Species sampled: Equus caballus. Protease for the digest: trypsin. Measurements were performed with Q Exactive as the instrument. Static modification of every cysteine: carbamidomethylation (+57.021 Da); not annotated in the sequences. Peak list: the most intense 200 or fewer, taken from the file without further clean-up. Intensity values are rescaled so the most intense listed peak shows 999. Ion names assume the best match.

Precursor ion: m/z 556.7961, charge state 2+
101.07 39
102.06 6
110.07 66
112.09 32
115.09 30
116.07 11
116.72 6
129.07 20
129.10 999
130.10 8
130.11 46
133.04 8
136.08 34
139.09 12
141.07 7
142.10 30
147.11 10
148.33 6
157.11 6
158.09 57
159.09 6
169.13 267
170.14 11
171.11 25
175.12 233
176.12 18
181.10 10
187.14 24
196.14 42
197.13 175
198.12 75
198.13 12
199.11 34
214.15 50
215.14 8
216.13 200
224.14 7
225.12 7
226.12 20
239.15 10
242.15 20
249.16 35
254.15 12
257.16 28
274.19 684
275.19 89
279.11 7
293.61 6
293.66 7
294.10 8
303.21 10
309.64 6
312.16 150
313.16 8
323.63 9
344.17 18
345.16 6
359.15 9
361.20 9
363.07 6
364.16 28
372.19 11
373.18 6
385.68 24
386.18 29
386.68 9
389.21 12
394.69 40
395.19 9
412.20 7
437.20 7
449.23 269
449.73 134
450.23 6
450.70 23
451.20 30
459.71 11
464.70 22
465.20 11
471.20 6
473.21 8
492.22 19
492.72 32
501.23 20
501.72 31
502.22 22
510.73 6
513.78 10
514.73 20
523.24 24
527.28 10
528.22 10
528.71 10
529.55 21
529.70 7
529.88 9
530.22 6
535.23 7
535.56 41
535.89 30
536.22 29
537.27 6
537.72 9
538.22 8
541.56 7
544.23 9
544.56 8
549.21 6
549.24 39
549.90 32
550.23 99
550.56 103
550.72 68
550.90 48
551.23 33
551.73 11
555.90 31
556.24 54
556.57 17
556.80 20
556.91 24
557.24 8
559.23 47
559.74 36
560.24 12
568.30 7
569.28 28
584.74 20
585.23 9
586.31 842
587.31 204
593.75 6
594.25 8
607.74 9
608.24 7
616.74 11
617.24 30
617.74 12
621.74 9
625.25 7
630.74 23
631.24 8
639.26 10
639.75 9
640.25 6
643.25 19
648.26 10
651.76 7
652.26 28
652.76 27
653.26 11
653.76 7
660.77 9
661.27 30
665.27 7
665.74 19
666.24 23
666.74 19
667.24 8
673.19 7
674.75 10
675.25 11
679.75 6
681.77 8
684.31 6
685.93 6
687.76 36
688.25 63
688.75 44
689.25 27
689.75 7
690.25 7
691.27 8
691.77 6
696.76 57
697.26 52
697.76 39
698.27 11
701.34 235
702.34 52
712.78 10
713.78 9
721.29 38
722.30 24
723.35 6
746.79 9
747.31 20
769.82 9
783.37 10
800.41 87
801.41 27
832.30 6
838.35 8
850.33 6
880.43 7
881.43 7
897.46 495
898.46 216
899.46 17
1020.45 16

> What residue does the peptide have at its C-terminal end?
R (arginine).

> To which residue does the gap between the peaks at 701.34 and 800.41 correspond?
They sit 99.07 apart, and that matches valine (V) (residue mass 99.07).

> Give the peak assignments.
175.12 is y1, 361.20 is y2, 586.31 is y4, 293.66 is y4++, 701.34 is y5, 800.41 is y6, 897.46 is y7, 449.23 is y7++, 216.13 is b2, 527.28 is b5, 157.11 is y1-H2O, 158.09 is y1-NH3, 344.17 is y2-NH3, 568.30 is y4-H2O, 569.28 is y4-NH3, 684.31 is y5-NH3, 880.43 is y7-NH3, 198.12 is b2-H2O, 199.11 is b2-NH3, 556.80 is p++, 312.16 is internal PVD, 412.20 is internal PQW, 723.35 is internal PVDPQW, 101.07 is immonium Q, 112.09 is immonium R-NH3, 159.09 is immonium W, 176.12 is y1 isotope, 313.16 is internal PVD isotope, 449.73 is y7++ isotope, 450.23 is y7++ 2nd isotope, 587.31 is y4 isotope, 702.34 is y5 isotope, 801.41 is y6 isotope, 881.43 is y7-NH3 isotope, 898.46 is y7 isotope, 899.46 is y7 2nd isotope

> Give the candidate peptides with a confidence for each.
SKPVDPQWR
Reliability: near certain
Alternatives: none in contention

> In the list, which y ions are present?
y1, y2, y4, y5, y6 and y7.